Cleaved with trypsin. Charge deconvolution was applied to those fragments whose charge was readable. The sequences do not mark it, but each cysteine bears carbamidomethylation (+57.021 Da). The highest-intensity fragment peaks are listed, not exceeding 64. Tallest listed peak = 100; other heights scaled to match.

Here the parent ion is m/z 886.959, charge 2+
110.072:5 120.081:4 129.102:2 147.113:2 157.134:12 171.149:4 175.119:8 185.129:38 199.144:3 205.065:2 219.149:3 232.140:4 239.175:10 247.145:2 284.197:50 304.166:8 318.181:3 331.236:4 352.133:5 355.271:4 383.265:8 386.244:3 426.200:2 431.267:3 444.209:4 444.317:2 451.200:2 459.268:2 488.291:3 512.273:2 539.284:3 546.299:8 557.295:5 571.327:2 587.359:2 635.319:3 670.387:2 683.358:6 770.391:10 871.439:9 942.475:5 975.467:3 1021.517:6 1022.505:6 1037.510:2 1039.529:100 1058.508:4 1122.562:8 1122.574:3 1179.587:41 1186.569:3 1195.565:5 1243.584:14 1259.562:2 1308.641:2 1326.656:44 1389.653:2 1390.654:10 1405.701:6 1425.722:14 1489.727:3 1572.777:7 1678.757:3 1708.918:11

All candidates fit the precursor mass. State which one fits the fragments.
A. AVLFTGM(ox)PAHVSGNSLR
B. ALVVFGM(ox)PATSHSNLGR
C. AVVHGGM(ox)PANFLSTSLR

(B)
Series b and y, matched ions: 5 for A, 17 for B and 1 for C.

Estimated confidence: 99%
Annotated peaks:
imm(H) 110.072
imm(F) 120.081
a2 157.134
int. VV-28 171.149
y1 175.119
b2 185.129
int. VV 199.144
int. GM(ox) 205.065
int. VF-28 219.149
y2 232.140
int. VF 247.145
b3 284.197
int. VFG 304.166
int. FGM(ox) 352.133
a4 355.271
b4 383.265
int. VFGM(ox) 451.200
y4 459.268
y5 546.299
b6 587.359
y6 683.358
y7 770.391
y8 871.439
y9 942.475
y10-18 1021.517
y10-17 1022.505
y10 1039.529
y11-64 1122.562
y12-64 1179.587
y11 1186.569
y12 1243.584
y13-64 1326.656
y13 1390.654
y14-64 1425.722
y14 1489.727